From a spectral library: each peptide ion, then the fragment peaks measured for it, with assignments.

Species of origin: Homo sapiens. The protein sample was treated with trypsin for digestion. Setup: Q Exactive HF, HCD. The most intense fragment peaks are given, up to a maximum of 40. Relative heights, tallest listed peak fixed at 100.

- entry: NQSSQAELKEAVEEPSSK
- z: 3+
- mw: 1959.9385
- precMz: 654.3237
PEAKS
[129.102,93] = y1-H2O
[130.086,8] = y1-NH3
[132.077,95]
[147.076,8]
[147.113,13] = y1
[181.061,11]
[184.071,12]
[198.087,10] = int QS-H2O
[201.087,9] = int AE
[209.056,26]
[216.098,10] = int QS
[225.098,8] = b2-H2O
[226.082,48] = b2-NH3
[234.145,21] = y2
[243.109,56] = b2
[253.093,10]
[285.120,8]
[296.087,14]
[303.051,23]
[321.177,10] = y3
[342.165,13]
[374.167,8] = int SSQA
[400.220,9] = y4-H2O
[418.230,100] = y4
[439.218,15]
[503.208,11]
[529.261,20] = y5-H2O
[547.272,19] = y5
[658.304,10] = y6-H2O
[676.315,37] = y6
[710.268,8]
[775.384,28] = y7
[846.418,35] = y8
[859.923,14] = y16²⁺
[860.429,20] = y16²⁺ 13C
[975.463,46] = y9
[1103.559,21] = y10
[1216.639,12] = y11
[1345.675,8] = y12
[1416.717,8] = y13
$$$$
Estimated confidence: very high, 99%

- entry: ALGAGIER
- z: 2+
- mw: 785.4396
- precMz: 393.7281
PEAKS
[120.081,4]
[129.066,2]
[129.102,15]
[131.082,2]
[134.045,4]
[136.076,6]
[143.118,3]
[147.113,1]
[157.097,2]
[157.134,33] = a2
[158.093,1] = y1-NH3
[169.097,1]
[171.113,3]
[175.119,8] = y1
[185.129,8] = b2
[187.145,1]
[197.129,2]
[215.139,4]
[225.099,1]
[226.119,3]
[226.155,2]
[236.140,2]
[240.135,2]
[242.150,4] = b3
[243.109,3]
[263.146,1]
[269.124,2]
[271.177,2]
[287.135,2] = y2-NH3
[303.049,6]
[304.162,2] = y2
[376.260,100]
[474.268,8] = y4
[545.304,4] = y5
[567.290,2]
[585.299,3] = y6-NH3
[602.326,38] = y6
[630.357,2]
[687.377,7]
[709.584,1]
$$$$
Estimated confidence: very high, 99%

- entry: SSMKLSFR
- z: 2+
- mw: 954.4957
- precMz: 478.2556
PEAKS
[120.081,8] = immonium F
[127.087,2]
[129.066,12]
[129.102,98]
[130.086,2]
[133.086,28]
[135.090,5]
[136.076,3]
[143.082,6]
[147.077,21] = a2
[147.113,3]
[158.092,5] = y1-NH3
[159.077,3]
[175.071,17] = b2
[175.119,20] = y1
[177.112,7]
[191.085,6]
[201.124,3] = int LS
[207.113,4] = int SF-CO
[235.108,2] = int SF
[260.143,12] = int MK
[288.102,6] = b3-H2O
[303.051,4]
[305.161,7] = y2-NH3
[322.187,5] = y2
[325.703,4] = y5²⁺
[392.192,4] = y3-NH3
[409.220,43] = y3
[416.095,4]
[461.075,10]
[461.286,3]
[504.292,3] = y4-H2O
[505.276,4] = y4-NH3
[522.304,100] = y4
[529.279,3] = b5-H2O
[547.290,3] = b5
[633.371,5] = y5-NH3
[650.399,66] = y5
[781.439,30] = y6
[868.468,4] = y7
$$$$
Estimated confidence: very high, 99%

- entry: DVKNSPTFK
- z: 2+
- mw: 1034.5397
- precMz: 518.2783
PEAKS
[120.081,19] = immonium F
[127.087,8]
[129.102,100] = y1-H2O
[130.087,11] = y1-NH3
[136.076,10]
[140.071,4]
[147.113,14] = y1
[156.077,12]
[157.097,4]
[158.081,7]
[167.056,5]
[169.134,4]
[171.113,5]
[173.092,6]
[173.128,4]
[175.119,7]
[176.092,5]
[187.108,28] = a2
[195.113,4]
[215.139,4]
[240.134,4]
[255.146,5]
[263.147,7]
[279.113,4]
[294.182,7] = y2
[299.062,16]
[303.040,11]
[303.061,5]
[305.092,5]
[323.102,7]
[344.975,4]
[356.220,4]
[406.590,4]
[491.977,4]
[492.280,8] = y4
[579.314,4] = y5
[693.354,16] = y6
[704.754,4]
[821.452,9] = y7
[841.550,4]
$$$$
Estimated confidence: very high, 99%

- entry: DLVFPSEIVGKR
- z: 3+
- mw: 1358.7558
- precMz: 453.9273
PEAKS
[120.081,51] = immonium F
[129.102,39] = int VG-CO
[132.102,5]
[136.076,4]
[141.102,5]
[151.984,5]
[156.102,7]
[157.097,7] = int VG
[160.043,24]
[167.082,5] = int PS-H2O
[175.119,18] = y1
[176.071,5]
[183.113,6]
[185.092,9] = int PS
[201.113,4]
[201.124,100] = a2
[203.082,15]
[214.054,8]
[217.064,5]
[217.134,8]
[219.150,15] = int VF-CO
[229.119,33] = b2
[247.144,4] = int VF
[287.052,5]
[296.124,4] = int PSE-H2O
[303.047,13]
[314.135,6] = int PSE
[333.057,5]
[360.236,10] = y3
[410.087,5]
[427.218,4] = int PSEI
[439.273,6]
[443.261,17] = y8²⁺
[459.304,14] = y4
[572.388,15] = y5
[619.332,5]
[701.431,20] = y6
[732.415,4]
[788.461,31] = y7
[885.514,28] = y8
$$$$
Estimated confidence: very high, 99%